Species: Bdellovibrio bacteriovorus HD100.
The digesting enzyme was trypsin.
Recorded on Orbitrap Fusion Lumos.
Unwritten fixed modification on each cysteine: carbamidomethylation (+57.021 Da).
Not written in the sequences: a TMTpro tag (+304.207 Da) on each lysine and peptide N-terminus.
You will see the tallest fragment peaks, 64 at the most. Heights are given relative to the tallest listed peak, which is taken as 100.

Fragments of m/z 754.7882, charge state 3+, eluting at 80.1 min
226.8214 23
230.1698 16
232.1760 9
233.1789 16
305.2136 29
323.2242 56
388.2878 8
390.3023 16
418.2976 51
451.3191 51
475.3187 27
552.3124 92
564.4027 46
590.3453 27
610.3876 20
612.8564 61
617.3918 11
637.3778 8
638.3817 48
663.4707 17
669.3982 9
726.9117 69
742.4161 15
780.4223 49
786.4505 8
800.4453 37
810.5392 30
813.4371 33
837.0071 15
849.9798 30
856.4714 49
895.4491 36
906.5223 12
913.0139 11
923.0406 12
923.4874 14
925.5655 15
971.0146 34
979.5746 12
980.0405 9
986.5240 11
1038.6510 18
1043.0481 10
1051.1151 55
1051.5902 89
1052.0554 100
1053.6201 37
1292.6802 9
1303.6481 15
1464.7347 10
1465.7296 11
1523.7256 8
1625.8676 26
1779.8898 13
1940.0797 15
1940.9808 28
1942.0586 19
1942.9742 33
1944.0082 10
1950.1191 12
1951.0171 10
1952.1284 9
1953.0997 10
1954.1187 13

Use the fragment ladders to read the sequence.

Taking the precursor at m/z 754.7882 with its charge of 3+, we get a neutral mass of 2261.343 Da.

y ladder as read from the C-terminus, with water plus a proton (19.018) as the base:
y1 451.3191: +432.3013 = K(+304.21)
y2 564.4027: +113.0836 = L/I
y3 663.4707: +99.0680 = V
y4 810.5392: +147.0685 = F
y5 925.5655: +115.0263 = D
y6 1038.6510: +113.0855 = L/I
Final y -> MH+: 1223.70 = a gap, not read here

Stepping through the b ions from the N-terminus, beginning from a proton (1.007):
b1 418.2976: +417.2903 = L/I with the terminal +304.21
b2 475.3187: +57.0211 = G
b3 590.3453: +115.0266 = D

Between the cleavages of b 590.3453 and y 1038.6510, by the precursor mass: 634.36 = a gap, not read here

Combined: LGD{634.36}LDFVLK. These steps give only the mass of each gap. I and L are not distinguished.

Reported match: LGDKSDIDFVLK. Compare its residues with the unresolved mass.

634.36: K[TMTpro]SD, 634.361 by calculation
The peptide's calculated mass is 2261.345 Da.

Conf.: 99%
Marked peaks:
m/z 305.2136: tag ion
m/z 390.3023: a(1)
m/z 418.2976: b(1)
m/z 451.3191: y(1)
m/z 475.3187: b(2)
m/z 564.4027: y(2)
m/z 590.3453: b(3)
m/z 612.8564: b(6)++
m/z 663.4707: y(3)
m/z 669.3982: b(7)++
m/z 726.9117: b(8)++
m/z 800.4453: b(9)++
m/z 810.5392: y(4)
m/z 837.0071: y(9)++
m/z 849.9798: b(10)++
m/z 906.5223: b(11)++
m/z 923.0406: y(11)++
m/z 925.5655: y(5)
m/z 1038.6510: y(6)